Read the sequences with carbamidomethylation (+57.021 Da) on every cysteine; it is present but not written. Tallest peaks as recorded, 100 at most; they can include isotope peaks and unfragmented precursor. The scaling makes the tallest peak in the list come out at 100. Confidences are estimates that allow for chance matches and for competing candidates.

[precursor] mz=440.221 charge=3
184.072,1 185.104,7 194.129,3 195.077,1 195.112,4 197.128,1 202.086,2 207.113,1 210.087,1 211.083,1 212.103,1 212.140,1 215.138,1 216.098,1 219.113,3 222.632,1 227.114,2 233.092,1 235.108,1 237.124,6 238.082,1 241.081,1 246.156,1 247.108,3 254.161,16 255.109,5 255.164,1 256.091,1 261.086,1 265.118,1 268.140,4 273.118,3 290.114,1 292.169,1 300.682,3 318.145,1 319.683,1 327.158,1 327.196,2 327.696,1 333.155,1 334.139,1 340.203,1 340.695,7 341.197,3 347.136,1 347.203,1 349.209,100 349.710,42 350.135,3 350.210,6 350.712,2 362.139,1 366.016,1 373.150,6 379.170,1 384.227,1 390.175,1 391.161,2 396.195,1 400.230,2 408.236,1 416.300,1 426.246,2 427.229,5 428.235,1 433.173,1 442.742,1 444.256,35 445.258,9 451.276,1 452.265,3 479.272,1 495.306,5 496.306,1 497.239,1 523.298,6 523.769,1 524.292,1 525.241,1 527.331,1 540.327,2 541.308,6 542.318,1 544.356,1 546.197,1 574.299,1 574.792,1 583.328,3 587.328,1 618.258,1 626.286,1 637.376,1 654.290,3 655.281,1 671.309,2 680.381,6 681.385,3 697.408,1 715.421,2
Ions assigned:
349.209: y6²⁺
349.710: y6²⁺+i
444.256: y4
254.161: internal PR
445.258: y4+i
340.695: y6-NH3²⁺
350.210: y6²⁺+2i
680.381: y6-NH3
237.124: internal TY-CO
523.298: internal PRPTA
427.229: y4-NH3
255.109: b3-H2O
341.197: y6-NH3²⁺+i
300.682: y5²⁺
681.385: y6-NH3+i
247.108: internal TY-H2O
583.328: y5-NH3
350.135: internal YAD
273.118: b3
426.246: y4-H2O
350.712: y6²⁺+3i
207.113: internal YA-CO
255.164: internal PR+i
574.299: y10²⁺
246.156: y2
292.169: y5-NH3²⁺
340.203: y6-H2O²⁺
347.203: y3
216.098: internal NT
523.769: y9²⁺
235.108: internal YA
428.235: y4-NH3+i
697.408: y6
265.118: internal TY
256.091: b3-NH3
222.632: y4²⁺
ID: GNTYADPRPTAR
Probability correct: 99%
Lower-ranked matches: none found
Formula: C55H87N19O19
Monoisotopic mass: 1317.6426 Da
Bond coverage: 7 of 11
Precursor neutral mass: 1317.641 Da
Likely interfering peptide: QRQEEIEEGNQLRK, charge 4, m/z 439.98; its peaks: y3 416.300, y4 544.356, b5 671.309, y6 715.421

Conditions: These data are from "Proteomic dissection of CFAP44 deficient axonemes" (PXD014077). Organism of origin: Leishmania mexicana MHOM/GT/2001/U1103. Conditions of this sample: strain: MHOM/GT/2001/U1103 Cas9 T7; material: flagellar skeletons (axonemes) of promastigotes; genotype: parental (Cas9 T7); extract: detergent- and salt-insoluble flagellar skeleton fraction. Proteins were digested with trypsin. MS/MS on Q Exactive, fragmentation by HCD.